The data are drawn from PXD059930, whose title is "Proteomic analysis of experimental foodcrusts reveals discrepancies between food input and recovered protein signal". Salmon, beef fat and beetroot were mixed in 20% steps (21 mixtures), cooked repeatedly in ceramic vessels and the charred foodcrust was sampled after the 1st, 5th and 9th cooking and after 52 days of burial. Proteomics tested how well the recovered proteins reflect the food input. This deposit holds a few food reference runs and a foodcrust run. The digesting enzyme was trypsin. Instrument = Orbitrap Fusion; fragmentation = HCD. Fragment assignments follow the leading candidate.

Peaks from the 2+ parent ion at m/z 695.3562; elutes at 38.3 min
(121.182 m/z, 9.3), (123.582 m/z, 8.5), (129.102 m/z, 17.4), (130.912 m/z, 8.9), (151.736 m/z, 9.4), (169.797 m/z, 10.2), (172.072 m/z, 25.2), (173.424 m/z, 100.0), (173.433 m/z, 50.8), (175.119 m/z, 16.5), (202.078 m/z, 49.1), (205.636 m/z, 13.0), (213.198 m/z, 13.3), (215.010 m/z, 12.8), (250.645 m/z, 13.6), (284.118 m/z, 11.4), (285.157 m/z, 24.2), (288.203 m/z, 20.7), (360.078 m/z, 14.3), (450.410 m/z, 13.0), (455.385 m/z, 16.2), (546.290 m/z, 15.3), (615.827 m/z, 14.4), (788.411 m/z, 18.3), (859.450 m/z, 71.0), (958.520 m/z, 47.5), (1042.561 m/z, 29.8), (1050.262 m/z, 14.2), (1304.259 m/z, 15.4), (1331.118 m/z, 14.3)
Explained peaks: 172.07 [b2]; 175.12 [y1]; 285.16 [b3]; 288.20 [y2]; 546.29 [y4]; 788.41 [y6]; 859.45 [y7]; 958.52 [y8]
Leading candidate: NGLM[Oxidation]VAEIEELR (prob. 0.99)
Chemical formula: C58H100N16O21S | Calculated monoisotopic mass: 1388.6970 Da | Mass error: +0.6 ppm | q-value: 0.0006 | Order not shown by the fragments: N1-G2, E7-I8